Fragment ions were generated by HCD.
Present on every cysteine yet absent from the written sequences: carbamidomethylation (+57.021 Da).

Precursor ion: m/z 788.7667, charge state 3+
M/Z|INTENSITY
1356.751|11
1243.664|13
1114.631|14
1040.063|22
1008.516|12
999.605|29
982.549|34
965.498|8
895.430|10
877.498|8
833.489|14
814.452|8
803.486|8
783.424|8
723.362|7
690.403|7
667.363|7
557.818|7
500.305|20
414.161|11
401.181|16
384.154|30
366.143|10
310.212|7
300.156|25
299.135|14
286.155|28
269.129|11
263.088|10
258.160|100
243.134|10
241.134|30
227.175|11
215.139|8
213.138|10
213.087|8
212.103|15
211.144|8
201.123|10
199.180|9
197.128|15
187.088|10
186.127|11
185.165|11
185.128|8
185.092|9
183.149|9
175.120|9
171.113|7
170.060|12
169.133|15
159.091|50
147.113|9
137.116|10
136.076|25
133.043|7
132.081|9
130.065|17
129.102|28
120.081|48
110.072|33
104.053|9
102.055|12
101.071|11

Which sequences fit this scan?
  WVDPNSPVLLEDPVLCALAKK - 99%

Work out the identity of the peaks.
258.16 (a(2)) | 159.09 (Imm-W) | 982.55 (y(18) 2+) | 999.61 (y(9)) | 286.16 (b(2)) | 129.10 (y(1)-H2O) | 1040.06 (y(19) 2+) | 500.31 (y(9) 2+) | 401.18 (b(3)) | 299.14 (int(PNS)) | 1114.63 (y(10)) | 833.49 (y(15) 2+) | 1243.66 (y(11)) | 102.06 (Imm-E) | 1008.52 (b(9)) | 414.16 (int(DPNS)) | 1356.75 (y(12)) | 895.43 (b(8)) | 147.11 (y(1)) | 803.49 (y(7)) | 310.21 (int(PVL)) | 133.04 (Imm-C(cam)) | 667.36 (int(PVLLED)) | 690.40 (y(6)) | 557.82 (y(10) 2+)

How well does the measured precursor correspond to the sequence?
Calculated m/z: 788.7592; error: +9.5 ppm.

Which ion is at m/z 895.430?
The signal at m/z 895.430 is annotated b(8): the first 8 residues (WVDPNSPV), charge 1+.

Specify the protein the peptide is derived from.
Aldo-keto reductase family 1 member C1 (AKR1C1, Q04828), residues 227 to 247; number of other genes with the same peptide: 3.

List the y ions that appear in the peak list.
y1, y6, y7, y9, y10, y11, y12, y15, y18 and y19.